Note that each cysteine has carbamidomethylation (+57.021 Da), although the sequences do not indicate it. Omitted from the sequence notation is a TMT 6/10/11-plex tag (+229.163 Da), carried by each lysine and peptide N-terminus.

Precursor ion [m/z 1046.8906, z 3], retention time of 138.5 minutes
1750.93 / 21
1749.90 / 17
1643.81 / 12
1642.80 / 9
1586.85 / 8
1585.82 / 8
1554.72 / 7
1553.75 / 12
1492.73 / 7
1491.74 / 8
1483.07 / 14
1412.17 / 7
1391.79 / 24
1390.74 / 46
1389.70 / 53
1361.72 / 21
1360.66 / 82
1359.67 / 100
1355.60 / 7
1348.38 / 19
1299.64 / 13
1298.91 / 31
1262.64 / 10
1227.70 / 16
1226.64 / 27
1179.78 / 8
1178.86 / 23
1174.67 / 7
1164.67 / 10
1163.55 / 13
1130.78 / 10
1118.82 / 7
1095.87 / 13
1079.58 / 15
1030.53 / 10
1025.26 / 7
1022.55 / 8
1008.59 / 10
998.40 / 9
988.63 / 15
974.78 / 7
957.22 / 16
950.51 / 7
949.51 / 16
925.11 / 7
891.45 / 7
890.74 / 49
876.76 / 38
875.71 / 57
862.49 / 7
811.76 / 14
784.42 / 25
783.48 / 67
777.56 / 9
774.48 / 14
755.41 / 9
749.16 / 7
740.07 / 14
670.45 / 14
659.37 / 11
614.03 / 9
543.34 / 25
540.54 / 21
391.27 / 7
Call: QSPQLPQAFYPVGHPVDVSFGDLLAAR (confidence 0.99)
Modifications: only the fixed ones; Mass error: -0.0 ppm; Share of listed intensity explained: 74%; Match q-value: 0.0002; Protein match: Peptidyl-glycine alpha-amidating monooxygenase (PAM, P19021); Position in protein: 261-287; Residues whose order the peaks leave open: Q1-P3, P6-Q7, P11-V12, D17-V18, S19-D22
Peak identities: 543.34 (y5+), 949.51 (y9+), 1163.55 (y11+), 1262.64 (y12+), 1359.67 (y13+), 749.16 (y14++), 1553.75 (y15+), 777.56 (y15++), 1749.90 (y17+), 875.71 (y17++), 957.22 (y18++), 1178.86 (y22++), 1299.64 (y24++), 670.45 (b4+), 783.48 (b5+), 1008.59 (b7+), 1079.58 (b8+), 1226.64 (b9+), 614.03 (b9++), 1389.70 (b10+), 1585.82 (b12+), 1642.80 (b13+), 890.74 (b14++), 988.63 (b16++), 1095.87 (b18++), 1355.60 (b23++), 1412.17 (b24++), 1483.07 (b26++), 740.07 (y14-H2O++), 755.41 (a5+), 1030.53 (y19++ or y10-H2O+), 784.42 (b5+ M+1), 950.51 (y9+ M+1), 1164.67 (y11+ M+1), 1227.70 (b9+ M+1), 1360.66 (y13+ M+1), 1390.74 (b10+ M+1), 1554.72 (y15+ M+1), 1586.85 (b12+ M+1), 1750.93 (y17+ M+1)

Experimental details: Species: Homo sapiens. Sample conditions: fraction: 17. Proteins were proteolysed with trypsin. The measurements used Orbitrap Fusion Lumos as the mass spectrometer and CID for fragmentation. Fragment masses are of low resolution, good to about 0.5 m/z.